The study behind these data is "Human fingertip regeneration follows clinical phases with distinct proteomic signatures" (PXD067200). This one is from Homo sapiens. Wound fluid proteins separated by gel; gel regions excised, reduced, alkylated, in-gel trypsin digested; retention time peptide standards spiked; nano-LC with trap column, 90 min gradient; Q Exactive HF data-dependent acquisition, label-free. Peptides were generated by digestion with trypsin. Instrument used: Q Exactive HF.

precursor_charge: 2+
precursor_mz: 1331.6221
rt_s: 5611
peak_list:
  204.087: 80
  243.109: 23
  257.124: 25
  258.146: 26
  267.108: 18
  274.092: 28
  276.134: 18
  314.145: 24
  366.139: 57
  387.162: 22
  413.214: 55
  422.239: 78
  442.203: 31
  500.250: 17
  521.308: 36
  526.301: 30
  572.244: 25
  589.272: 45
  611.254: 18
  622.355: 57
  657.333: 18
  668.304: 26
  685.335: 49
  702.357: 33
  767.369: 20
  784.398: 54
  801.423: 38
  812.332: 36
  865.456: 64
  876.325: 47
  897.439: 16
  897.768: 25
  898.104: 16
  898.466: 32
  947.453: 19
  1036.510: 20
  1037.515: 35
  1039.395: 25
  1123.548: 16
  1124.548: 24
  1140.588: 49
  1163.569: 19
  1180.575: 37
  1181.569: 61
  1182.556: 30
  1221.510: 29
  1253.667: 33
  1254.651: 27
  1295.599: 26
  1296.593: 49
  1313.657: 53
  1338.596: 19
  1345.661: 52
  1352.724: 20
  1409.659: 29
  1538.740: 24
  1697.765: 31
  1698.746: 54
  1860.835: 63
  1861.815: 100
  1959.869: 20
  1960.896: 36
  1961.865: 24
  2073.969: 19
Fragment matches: y16 1861.815, y3 422.239, y7 865.456, y11 1181.569, y5 622.355, b7-17 784.398, y15 1698.746, b6-17 685.335, y12 1296.593, b5 589.272, b7 801.423, y17 1960.896, y4 521.308, y9 1037.515, b6 702.357, b4 442.203, y13 1409.659, y2-17 258.146, b5-17 572.244, internal QQ 257.124, y14 1538.740, y10 1124.548, b3 314.145, internal NQ 243.109, y18 2073.969, b8-17 947.453, y11-18 1163.569, internal QF 276.134
Proposed peptide: ANQQFLVYC(cam)EIDGSGN(deam)GWTVFQK
Chance of being right: 85%
PTMs: carbamidomethylation on C9 and deamidation on N16 | Formula: C119H172N30O38S | Theoretical neutral mass: 2661.2170 Da | Error: +4.8 ppm | Share of listed intensity explained: 49% | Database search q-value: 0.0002 | Source protein: Fibrinogen gamma chain (FGG, P02679) | Position in protein: 200-222 | Organism: Homo sapiens | Order not fixed by the main ion series: A1-Q3, G15-N16, G17-W18, F21-K23